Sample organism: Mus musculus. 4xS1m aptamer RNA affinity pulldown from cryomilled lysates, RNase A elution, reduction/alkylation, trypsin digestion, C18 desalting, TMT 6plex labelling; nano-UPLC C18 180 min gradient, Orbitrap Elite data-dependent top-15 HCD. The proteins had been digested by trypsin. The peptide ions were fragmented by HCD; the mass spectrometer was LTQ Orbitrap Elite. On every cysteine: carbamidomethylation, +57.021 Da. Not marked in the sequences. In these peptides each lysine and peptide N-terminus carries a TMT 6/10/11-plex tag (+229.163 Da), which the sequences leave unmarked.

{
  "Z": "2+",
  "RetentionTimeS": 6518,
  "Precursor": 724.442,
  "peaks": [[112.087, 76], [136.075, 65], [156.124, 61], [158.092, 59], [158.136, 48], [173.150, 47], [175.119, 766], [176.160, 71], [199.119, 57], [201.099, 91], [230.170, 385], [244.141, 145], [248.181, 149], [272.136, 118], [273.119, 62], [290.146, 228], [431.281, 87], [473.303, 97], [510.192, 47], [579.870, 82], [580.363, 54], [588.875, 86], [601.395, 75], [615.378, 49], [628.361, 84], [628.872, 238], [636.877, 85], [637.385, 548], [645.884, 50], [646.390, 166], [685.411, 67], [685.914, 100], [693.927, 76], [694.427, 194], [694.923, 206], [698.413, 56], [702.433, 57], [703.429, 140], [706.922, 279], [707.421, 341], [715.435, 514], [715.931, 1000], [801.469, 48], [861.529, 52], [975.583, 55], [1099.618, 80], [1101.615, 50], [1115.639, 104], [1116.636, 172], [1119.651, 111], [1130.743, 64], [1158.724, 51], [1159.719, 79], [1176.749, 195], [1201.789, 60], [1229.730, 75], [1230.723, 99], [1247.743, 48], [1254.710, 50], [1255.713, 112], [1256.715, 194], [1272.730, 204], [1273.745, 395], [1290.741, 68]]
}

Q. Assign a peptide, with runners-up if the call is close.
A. SRNLTKDR
Probability correct: 0.95
Alternative assignments: none found

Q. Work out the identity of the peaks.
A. y1 +R = 175.119; y2 +D = 290.146; y5 +LTK = 861.529; y6 +N = 975.583; b2 +SR = 473.303; b5 +NLT = 801.469; b6 +K = 1158.724; b6++ = 579.870; b7 +D = 1273.745; b7++ = 637.385; y1-NH3 = 158.092; y2-H2O = 272.136; y2-NH3 = 273.119; b7-NH3 = 1256.715; b7-NH3++ = 628.872; a6 = 1130.743; precursor-H2O++ = 715.435; precursor-NH3++ = 715.931; imm R-NH3 = 112.087; intact tag = 230.170

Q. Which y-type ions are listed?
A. y1, y2, y5 and y6.

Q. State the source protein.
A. Ribonuclease pancreatic (RNASE1, P61823, Bos taurus), residues 58 to 65.

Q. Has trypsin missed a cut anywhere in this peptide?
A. 2, C-terminal to R2 and K6.

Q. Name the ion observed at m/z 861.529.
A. At m/z 861.529 the ion is y5, which denotes the last 5 residues (LTKDR), charge 1+.